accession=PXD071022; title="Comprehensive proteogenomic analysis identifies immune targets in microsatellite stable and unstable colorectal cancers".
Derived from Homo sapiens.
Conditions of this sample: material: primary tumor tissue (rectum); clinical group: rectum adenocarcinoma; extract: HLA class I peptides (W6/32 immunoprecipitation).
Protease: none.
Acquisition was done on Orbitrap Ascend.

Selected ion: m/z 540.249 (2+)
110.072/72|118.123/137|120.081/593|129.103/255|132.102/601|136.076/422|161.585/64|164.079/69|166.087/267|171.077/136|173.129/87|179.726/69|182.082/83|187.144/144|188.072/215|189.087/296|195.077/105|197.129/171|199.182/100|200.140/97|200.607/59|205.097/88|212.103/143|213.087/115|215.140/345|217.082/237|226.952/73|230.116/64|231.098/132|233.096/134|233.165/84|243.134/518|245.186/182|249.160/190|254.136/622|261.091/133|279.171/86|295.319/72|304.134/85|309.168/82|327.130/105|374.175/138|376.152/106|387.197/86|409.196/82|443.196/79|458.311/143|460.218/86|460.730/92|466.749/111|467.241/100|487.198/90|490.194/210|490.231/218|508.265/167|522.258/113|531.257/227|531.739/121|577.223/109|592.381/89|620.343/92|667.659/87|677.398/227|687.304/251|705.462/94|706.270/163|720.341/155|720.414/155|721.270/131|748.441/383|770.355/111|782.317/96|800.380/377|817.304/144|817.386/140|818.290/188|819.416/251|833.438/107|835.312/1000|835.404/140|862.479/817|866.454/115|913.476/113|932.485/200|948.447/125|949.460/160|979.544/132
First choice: NPDYSEEIL [very strong, 99%]
PTMs: none
Calculated mass: 1078.4819 Da
Backbone bonds with an ion: 7 of 8
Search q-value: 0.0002
Protein match: U3 small nucleolar RNA-associated protein 6 homolog (UTP6, Q9NYH9)
Position in protein: 209-217
Neutral mass: 1078.483 Da
Order not shown by the fragments: N1-P2
Assignments: y1+ (132.102), y2+ (245.186), b2+ (212.103), b3+ (327.130), b4+ (490.194), b5+ (577.223), b6+ (706.270), b7+ (835.312), b2-NH3+ (195.077), b7-H2O+ (817.304), b7-NH3+ (818.290), parent-NH3++ (531.739), int PDY (376.152), int PDYSEE (721.270), Y immonium (136.076)
Probably co-isolated: SENAERILF, 2+, precursor 539.78. Ions: y1+ (166.087), b2+ (217.082), y2+ (279.171), y5+ (677.398), b6+ (687.304), y6+ (748.441), y7+ (862.479), b8+ (913.476)